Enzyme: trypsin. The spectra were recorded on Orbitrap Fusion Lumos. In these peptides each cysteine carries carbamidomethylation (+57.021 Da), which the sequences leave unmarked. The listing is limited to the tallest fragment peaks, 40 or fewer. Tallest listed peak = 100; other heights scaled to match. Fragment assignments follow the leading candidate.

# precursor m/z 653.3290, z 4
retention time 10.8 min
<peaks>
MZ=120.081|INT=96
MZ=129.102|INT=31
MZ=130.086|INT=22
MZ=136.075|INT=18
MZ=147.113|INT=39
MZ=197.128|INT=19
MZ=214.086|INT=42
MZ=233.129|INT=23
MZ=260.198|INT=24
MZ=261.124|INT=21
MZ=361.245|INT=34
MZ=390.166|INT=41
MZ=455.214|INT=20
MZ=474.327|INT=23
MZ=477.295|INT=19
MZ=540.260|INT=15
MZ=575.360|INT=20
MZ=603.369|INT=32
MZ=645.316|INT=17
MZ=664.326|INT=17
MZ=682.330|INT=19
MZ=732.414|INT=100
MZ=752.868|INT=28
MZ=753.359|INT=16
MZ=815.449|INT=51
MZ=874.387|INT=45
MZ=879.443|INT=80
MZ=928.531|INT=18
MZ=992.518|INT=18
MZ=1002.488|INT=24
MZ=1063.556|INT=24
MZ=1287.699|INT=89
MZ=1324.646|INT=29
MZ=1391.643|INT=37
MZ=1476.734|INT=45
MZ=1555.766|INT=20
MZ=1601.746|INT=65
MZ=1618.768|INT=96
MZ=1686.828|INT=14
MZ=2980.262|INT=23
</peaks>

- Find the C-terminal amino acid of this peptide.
  Lysine, symbol K.

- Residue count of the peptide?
  21 residues long.

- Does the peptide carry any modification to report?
  Yes, it bears oxidation on M2 and oxidation on M15.

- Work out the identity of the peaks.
  147.113: y1 +K
260.198: y2 +L
361.245: y3 +T
474.327: y4 +L
603.369: y5 +E
732.414: y6 +E
879.443: y7 +M[+15.9949]
874.387: b7
1002.488: b8 +K
1391.643: b11 +PYE
752.868: b12^2 +I
1618.768: b13 +N
540.260: b13^3
129.102: y1-18
130.086: y1-17
815.449: y7-64
928.531: y8-64
682.330: b6-64
1601.746: b13-17
233.129: int. PY-28
261.124: int. PY
390.166: int. PYE
120.081: immonium F
136.075: immonium Y

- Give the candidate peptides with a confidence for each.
  FM[+15.9949]NSHLQKPYEINLM[+15.9949]EELTLK
Confidence in the match: confident, 99%
Alternatives: none in contention